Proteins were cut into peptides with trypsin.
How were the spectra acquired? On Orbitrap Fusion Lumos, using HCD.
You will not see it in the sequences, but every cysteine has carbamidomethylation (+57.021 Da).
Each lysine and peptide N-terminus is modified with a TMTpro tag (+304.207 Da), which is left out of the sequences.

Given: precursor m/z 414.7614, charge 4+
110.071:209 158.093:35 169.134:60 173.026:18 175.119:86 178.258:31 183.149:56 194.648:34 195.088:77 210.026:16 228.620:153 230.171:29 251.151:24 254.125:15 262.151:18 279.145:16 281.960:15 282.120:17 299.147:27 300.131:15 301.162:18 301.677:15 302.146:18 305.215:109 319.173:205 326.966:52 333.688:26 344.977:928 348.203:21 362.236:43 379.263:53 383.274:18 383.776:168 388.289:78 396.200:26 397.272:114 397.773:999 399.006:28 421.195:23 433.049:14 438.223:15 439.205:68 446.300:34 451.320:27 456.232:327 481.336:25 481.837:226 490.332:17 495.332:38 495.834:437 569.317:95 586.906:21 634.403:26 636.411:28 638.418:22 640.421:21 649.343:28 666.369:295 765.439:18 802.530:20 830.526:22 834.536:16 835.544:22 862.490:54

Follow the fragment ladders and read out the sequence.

The neutral mass is 1655.016 Da for the 4+ precursor at m/z 414.7614.

y series, read from the C-terminus, starting from water plus a proton (19.018):
y1 175.119: +156.101 = R
y2 262.151: +87.032 = S
y3 319.173: +57.022 = G
y4 456.232: +137.059 = H
y5 569.317: +113.085 = L/I
y6 666.369: +97.052 = P
y7 765.439: +99.070 = V
y8 862.490: +97.051 = P
Last y ion to whole peptide (MH+): 793.53 = a gap that could be G + K(+304.21), after taking off the terminal +304.21

Putting the steps together: [793.53]PVPLHGSR. This is not a full sequence. Mass does not tell L from I, so L stands for either.

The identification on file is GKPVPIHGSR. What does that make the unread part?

793.53: (+304.21)-GK(+304.21), 793.531 by calculation
Total: 1655.013 Da calculated, 1655.016 Da from the precursor.

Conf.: near certain, 99%
Assignments: 110.071 is imm H, 158.093 is y1-NH3, 175.119 is y1, 195.088 is int(HG), 228.620 is y4++, 251.151 is int(IH), 262.151 is y2, 282.120 is int(HGS), 301.162 is y3-H2O, 302.146 is y3-NH3, 305.215 is cleaved tag, 319.173 is y3, 333.688 is y6++, 348.203 is int(PIH), 362.236 is b1, 397.773 is b2++, 438.223 is y4-H2O, 439.205 is y4-NH3, 446.300 is b3++, 456.232 is y4, 495.834 is b4++, 569.317 is y5, 649.343 is y6-NH3, 666.369 is y6, 765.439 is y7, 862.490 is y8